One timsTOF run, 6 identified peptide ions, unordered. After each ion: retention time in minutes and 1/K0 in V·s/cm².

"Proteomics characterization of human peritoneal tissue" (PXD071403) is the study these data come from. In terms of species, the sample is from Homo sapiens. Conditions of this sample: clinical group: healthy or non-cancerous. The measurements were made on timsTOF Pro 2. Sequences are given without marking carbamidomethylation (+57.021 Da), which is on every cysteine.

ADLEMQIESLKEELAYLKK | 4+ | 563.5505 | 72.3 min | 0.834
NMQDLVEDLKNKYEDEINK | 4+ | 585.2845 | 69.1 min | 0.838
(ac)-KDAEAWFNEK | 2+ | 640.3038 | 45.2 min | 0.935
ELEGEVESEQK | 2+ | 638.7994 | 13.7 min | 0.929
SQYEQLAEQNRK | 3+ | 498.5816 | 11.9 min | 0.808
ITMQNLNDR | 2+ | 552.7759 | 17.5 min | 0.873